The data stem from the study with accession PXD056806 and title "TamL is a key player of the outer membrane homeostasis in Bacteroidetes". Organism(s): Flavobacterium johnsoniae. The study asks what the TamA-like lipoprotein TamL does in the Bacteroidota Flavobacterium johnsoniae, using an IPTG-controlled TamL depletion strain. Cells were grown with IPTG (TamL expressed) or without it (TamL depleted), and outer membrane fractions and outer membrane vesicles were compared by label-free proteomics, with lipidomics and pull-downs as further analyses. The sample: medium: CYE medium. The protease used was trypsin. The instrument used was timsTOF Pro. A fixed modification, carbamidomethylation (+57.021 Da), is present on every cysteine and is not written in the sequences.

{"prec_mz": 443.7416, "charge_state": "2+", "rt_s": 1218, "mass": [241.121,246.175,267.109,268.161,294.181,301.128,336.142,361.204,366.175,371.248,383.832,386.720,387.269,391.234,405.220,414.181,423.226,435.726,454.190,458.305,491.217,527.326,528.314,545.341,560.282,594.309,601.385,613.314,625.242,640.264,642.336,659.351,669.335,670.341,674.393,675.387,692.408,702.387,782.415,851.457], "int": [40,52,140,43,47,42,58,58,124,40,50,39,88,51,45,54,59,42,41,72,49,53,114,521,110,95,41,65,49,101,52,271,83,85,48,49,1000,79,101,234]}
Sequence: NLVHEFK 90%
Theoretical neutral mass: 885.4709 Da
Precursor error: -2.5 ppm
Explained intensity: 12%
Backbone bonds with an ion: 5 of 6
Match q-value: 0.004
Taxon: Flavobacterium johnsoniae
Measured neutral mass: 885.469 Da
Peaks accounted for: 294.18 y2, 386.72 y6(2+), 423.23 y3, 560.28 y4, 659.35 y5
Looks chimeric with: GHFSAIVR/2 at m/z 443.75, with 387.27 y3, 458.31 y4, 545.34 y5, 692.41 y6